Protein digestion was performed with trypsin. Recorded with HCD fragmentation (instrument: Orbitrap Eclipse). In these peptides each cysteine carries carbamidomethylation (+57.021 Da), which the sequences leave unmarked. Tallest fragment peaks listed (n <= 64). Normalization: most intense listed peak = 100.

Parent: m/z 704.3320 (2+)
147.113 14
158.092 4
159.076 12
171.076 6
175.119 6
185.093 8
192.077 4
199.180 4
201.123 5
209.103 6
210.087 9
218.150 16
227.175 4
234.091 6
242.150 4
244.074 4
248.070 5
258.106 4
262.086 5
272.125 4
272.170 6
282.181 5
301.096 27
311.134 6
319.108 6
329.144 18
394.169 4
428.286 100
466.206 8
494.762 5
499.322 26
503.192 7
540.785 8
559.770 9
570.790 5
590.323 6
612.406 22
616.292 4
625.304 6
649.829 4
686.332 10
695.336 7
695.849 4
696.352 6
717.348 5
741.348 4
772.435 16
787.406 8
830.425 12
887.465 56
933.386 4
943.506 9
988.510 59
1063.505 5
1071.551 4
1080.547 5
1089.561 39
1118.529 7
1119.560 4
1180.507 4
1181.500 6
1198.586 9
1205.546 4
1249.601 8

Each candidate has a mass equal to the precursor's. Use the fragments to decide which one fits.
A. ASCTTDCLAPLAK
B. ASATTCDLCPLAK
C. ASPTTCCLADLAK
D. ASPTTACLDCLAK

It is A, ASCTTDCLAPLAK. The counts of b and y ions that match are 14 for A, 6 for B, 5 for C and 5 for D.

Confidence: 99%
Identified fragments: 147.113 y1, 159.076 b2, 201.123 y2-NH3, 218.150 y2, 234.091 int CT-CO, 244.074 int CT-H2O, 248.070 int SC, 262.086 int CT, 282.181 int LAP, 301.096 b3-H2O, 319.108 b3, 428.286 y4, 494.762 y9(2+), 499.322 y5, 503.192 b5-H2O, 612.406 y6, 616.292 y11-H2O(2+), 625.304 y11(2+), 695.336 prec-H2O(2+), 772.435 y7, 887.465 y8, 988.510 y9, 1071.551 y10-H2O, 1089.561 y10, 1249.601 y11